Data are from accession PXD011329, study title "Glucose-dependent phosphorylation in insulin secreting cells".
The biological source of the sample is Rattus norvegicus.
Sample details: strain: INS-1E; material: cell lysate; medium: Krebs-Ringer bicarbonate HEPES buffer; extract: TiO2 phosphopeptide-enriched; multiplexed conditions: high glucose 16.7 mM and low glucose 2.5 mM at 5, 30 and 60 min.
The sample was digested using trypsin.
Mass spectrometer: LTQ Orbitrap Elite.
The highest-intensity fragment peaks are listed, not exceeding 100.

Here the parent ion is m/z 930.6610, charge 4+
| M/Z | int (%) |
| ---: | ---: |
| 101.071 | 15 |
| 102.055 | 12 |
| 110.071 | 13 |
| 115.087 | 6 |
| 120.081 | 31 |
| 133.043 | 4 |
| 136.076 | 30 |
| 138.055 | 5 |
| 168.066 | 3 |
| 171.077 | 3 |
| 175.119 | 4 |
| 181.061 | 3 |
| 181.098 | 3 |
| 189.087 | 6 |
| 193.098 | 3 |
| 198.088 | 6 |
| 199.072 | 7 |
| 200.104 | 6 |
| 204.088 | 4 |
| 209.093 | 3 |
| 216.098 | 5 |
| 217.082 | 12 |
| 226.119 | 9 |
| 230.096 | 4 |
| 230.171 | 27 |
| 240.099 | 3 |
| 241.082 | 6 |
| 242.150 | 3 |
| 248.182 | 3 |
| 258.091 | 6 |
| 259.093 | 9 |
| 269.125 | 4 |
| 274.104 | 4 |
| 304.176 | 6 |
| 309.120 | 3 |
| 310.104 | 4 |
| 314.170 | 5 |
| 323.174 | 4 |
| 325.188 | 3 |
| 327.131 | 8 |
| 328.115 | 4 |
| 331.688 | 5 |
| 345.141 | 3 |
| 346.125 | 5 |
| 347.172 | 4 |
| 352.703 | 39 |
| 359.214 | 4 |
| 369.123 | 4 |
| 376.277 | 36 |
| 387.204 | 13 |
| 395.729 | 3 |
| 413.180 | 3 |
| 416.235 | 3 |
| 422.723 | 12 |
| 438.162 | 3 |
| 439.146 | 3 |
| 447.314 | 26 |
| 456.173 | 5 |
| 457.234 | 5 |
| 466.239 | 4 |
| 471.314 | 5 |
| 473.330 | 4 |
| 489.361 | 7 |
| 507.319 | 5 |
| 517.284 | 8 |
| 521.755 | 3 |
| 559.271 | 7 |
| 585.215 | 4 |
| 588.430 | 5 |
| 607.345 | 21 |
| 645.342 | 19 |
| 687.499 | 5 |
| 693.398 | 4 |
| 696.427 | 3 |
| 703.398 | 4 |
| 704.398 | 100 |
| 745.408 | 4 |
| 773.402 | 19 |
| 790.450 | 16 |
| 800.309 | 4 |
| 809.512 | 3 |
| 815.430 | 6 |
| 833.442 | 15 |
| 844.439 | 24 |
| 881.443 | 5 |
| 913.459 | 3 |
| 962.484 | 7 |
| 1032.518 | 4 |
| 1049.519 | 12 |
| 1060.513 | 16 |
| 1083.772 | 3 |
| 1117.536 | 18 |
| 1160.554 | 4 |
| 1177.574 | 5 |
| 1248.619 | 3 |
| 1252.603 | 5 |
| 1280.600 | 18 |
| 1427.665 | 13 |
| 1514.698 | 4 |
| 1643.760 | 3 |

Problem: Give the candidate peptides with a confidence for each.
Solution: [TMT6plex]-EGTQQASEGYFSQS[Phospho]QEEEFAQSEEPC[Carbamidomethyl]AK[TMT6plex] - 0.95; or [TMT6plex]-EGTQQASEGYFS[Phospho]QSQEEEFAQSEEPC[Carbamidomethyl]AK[TMT6plex] - 0.05
Same sequence; the site is what is uncertain.

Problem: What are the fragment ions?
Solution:
m/z 376.277: y1
m/z 447.314: y2
m/z 607.345: y3
m/z 304.176: y3++
m/z 704.398: y4
m/z 352.703: y4++
m/z 833.442: y5
m/z 962.484: y6
m/z 1049.519: y7
m/z 1177.574: y8
m/z 1248.619: y9
m/z 359.214: b1
m/z 416.235: b2
m/z 517.284: b3
m/z 645.342: b4
m/z 773.402: b5
m/z 844.439: b6
m/z 1060.513: b8
m/z 1117.536: b9
m/z 1280.600: b10
m/z 1427.665: b11
m/z 1514.698: b12
m/z 815.430: y5-H2O
m/z 1160.554: y8-NH3
m/z 913.459: b7-H2O
m/z 745.408: a5
m/z 1032.518: a8
m/z 1252.603: a10
m/z 189.087: int(SE-CO)
m/z 198.088: int(SQ-H2O)
m/z 199.072: int(SE-H2O)
m/z 200.104: int(QA)
m/z 216.098: int(SQ)
m/z 217.082: int(SE)
m/z 230.096: int(PC[Carbamidomethyl]-CO)
m/z 241.082: int(EE-H2O)
m/z 258.091: int(PC[Carbamidomethyl])
m/z 259.093: int(EE)
m/z 274.104: int(SEG)
m/z 327.131: int(QSE-H2O)
m/z 328.115: int(SEE-H2O)
m/z 345.141: int(QSE)
m/z 346.125: int(SEE)
m/z 347.172: int(FAQ)
m/z 101.071: immonium Q
m/z 102.055: immonium E
m/z 120.081: immonium F
m/z 133.043: immonium C(cam)
m/z 136.076: immonium Y
m/z 230.171: intact tag